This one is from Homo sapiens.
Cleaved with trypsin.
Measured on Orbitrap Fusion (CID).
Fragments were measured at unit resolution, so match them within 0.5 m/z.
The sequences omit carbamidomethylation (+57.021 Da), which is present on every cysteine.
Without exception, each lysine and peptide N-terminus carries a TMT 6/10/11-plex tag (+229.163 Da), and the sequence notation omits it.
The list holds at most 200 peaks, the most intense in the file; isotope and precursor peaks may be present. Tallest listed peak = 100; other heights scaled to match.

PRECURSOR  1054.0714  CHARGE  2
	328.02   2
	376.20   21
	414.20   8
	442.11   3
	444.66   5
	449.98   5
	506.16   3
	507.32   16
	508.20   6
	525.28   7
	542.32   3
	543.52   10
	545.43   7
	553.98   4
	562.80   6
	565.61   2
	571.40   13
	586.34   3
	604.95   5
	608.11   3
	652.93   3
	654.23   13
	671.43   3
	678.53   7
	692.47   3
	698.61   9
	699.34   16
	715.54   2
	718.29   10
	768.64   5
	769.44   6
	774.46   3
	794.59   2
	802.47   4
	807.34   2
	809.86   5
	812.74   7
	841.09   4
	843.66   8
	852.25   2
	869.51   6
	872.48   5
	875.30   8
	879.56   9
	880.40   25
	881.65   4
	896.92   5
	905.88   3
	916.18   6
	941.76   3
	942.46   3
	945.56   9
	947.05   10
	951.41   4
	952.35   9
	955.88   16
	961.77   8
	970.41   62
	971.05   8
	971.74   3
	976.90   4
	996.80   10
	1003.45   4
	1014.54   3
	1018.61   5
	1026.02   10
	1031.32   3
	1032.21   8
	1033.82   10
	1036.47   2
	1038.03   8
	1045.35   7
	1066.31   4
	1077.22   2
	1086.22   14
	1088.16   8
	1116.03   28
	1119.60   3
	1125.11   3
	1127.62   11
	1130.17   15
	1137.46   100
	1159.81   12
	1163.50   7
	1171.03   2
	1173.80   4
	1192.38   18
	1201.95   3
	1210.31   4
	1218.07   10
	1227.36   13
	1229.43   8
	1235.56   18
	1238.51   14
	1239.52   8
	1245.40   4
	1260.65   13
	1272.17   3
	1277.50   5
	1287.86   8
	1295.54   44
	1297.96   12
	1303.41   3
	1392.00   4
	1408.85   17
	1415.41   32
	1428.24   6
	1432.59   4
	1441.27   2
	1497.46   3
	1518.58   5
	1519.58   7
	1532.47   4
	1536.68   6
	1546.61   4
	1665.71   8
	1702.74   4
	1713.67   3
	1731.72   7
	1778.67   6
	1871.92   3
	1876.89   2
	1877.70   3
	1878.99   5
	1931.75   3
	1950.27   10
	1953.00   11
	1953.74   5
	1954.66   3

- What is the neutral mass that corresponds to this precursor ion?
  It comes to 2106.128 Da, via (m/z − 1.00728) × 2.

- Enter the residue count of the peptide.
  Length: 14 residues.

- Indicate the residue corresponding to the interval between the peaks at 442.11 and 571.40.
  The gap is 129.29, which matches glutamate (E), residue mass 129.04.

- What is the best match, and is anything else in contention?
  #1 VIEQLGTPCPEFMK | 0.99

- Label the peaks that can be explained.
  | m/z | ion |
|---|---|
| 1137.46 | y7 |
| 970.41 | b7 |
| 1295.54 | y9 |
| 880.40 | y5 |
| 376.20 | y1 |
| 1408.85 | y10 |
| 699.34 | b4 |
| 507.32 | y2 |
| 1238.51 | y8 |
| 654.23 | y3 |
| 571.40 | b3 |
| 1227.36 | b9 |
| 543.52 | a3 |
| 952.35 | b7-H2O |
| 1239.52 | y8 isotope |
| 1665.71 | y12 |
| 414.20 | a2 |
| 1731.72 | b13 |
| 1519.58 | y11-NH3 |
| 1536.68 | y11 |
| 869.51 | b6 |
| 508.20 | y2 isotope |
| 1277.50 | y9-H2O |
| 671.43 | a4 |
| 442.11 | b2 |
| 1713.67 | b13-H2O |
| 1119.60 | y7-H2O |

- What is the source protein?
  Mitogen-activated protein kinase 8 (MAPK8, P45983), residues 237 to 250; the same sequence is also encoded elsewhere (other genes: 1).